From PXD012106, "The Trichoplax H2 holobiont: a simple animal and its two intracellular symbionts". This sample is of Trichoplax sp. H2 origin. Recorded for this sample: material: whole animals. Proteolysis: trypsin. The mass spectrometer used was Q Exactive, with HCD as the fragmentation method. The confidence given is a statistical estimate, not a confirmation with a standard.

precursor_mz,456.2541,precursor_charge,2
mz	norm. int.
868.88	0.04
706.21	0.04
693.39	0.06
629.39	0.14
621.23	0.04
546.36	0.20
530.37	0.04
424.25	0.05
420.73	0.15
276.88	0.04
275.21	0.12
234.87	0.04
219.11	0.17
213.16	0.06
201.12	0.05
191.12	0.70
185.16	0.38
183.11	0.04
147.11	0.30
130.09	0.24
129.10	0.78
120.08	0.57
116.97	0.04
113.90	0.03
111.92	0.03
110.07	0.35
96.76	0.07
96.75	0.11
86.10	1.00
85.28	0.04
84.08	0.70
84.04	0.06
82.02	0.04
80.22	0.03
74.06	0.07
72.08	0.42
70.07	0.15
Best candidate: AFM(ox)GTLKK, probability 0.99
Mods: oxidation on M3
Chemical formula: C41H70N10O11S
Theoretical neutral mass: 910.4946 Da
Precursor mass error: -1.1 ppm
Explained intensity: 69%
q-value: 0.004
From protein: 60S ribosomal protein L3 (TRIADDRAFT_63703, B3RMI6)
Measured neutral mass: 910.494 Da
Labelled peaks: immonium T = 74.06 | immonium K-17 = 84.08 | immonium L/I = 86.10 | immonium F = 120.08 | y1-18 = 129.10 | y1-17 = 130.09 | y1 = 147.11 | a2 = 191.12 | b2 = 219.11 | y2 = 275.21 | y7(2+) = 420.73 | prec-64(2+) = 424.25 | y5 = 546.36 | y6 = 693.39